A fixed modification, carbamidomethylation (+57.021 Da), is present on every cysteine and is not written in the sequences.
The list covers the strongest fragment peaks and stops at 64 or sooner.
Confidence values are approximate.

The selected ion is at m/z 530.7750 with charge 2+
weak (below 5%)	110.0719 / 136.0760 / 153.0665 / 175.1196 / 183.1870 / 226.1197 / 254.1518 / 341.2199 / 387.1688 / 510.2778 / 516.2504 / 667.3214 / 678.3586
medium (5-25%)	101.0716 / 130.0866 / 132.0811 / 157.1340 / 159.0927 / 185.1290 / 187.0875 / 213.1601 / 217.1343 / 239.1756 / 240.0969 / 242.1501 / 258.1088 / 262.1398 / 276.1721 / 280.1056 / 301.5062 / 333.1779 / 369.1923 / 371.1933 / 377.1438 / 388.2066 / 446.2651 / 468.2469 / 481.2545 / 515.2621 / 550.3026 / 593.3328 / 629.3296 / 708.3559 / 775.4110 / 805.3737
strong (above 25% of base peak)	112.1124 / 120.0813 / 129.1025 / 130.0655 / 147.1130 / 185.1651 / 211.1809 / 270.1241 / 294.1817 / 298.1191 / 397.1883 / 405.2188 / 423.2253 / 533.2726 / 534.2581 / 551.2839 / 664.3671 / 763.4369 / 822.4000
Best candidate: (pyro)-QWVIQEFK
Probability correct: 0.99
Formula: C52H73N11O13; Calculated monoisotopic mass: 1059.5389 Da; Explained intensity: 67%; Residues the ladder does not order: Q1-W2
Peak identities: {"y1": 147.1130, "y2": 294.1817, "y3": 423.2253, "y4": 551.2839, "y5": 664.3671, "y6": 763.4369, "b2": 298.1191, "b3": 397.1883, "b4": 510.2778, "y1-H2O": 129.1025, "y1-NH3": 130.0866, "y2-H2O": 276.1721, "y3-H2O": 405.2188, "y4-H2O": 533.2726, "y4-NH3": 534.2581, "b2-H2O": 280.1056, "a2": 270.1241, "a3": 369.1923, "internal-VI-CO": 185.1651, "internal-VI": 213.1601, "internal-QE-H2O": 240.0969, "internal-IQ": 242.1501, "internal-QE": 258.1088, "internal-VIQ": 341.2199, "internal-IQE": 371.1933, "immonium Q": 101.0716, "immonium F": 120.0813, "immonium W": 159.0927}
Another precursor seems to contribute: GPVYVGELPQDFLR/3 at m/z 530.62, with y1 175.1196, b3 254.1518, y4 550.3026, y5 678.3586, y6 775.4110

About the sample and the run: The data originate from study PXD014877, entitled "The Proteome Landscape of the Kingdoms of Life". Conditions of this sample: organism: Gallus gallus; fraction: high-pH fraction 7. The protein sample was treated with trypsin for digestion. Fragmentation was carried out by HCD, with Q Exactive as the instrument.